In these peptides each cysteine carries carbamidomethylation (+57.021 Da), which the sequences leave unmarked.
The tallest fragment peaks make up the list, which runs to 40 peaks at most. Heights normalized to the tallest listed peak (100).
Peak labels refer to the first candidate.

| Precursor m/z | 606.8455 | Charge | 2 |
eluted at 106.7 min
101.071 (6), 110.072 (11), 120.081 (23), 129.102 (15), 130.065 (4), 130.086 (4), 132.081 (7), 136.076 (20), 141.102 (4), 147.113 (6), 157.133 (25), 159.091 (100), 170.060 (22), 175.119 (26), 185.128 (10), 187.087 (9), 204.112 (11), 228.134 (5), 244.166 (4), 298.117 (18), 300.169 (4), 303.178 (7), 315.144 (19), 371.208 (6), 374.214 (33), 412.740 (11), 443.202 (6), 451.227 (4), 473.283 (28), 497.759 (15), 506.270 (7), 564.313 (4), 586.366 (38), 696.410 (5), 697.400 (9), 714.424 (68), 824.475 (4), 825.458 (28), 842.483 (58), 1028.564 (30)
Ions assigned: 175.12: y1, 303.18: y2, 374.21: y3, 473.28: y4, 586.37: y5, 714.42: y6, 842.48: y7, 1028.56: y8, 185.13: b2, 371.21: b3, 697.40: y6-NH3, 825.46: y7-NH3, 506.27: y8-NH3^2+, 157.13: a2, 300.17: internal LW, 315.14: internal WQ, 443.20: internal WQQ, 101.07: immonium Q, 159.09: immonium W
Peptide call: ALWQQLVAQR
Confidence: 99%
Chemical formula: C55H89N17O14
Monoisotopic mass: 1211.6775 Da
Precursor error: -0.9 ppm
Bond coverage: 8 of 9

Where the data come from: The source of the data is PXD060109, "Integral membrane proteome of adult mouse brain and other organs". organism=Mus musculus. Digestion: trypsin.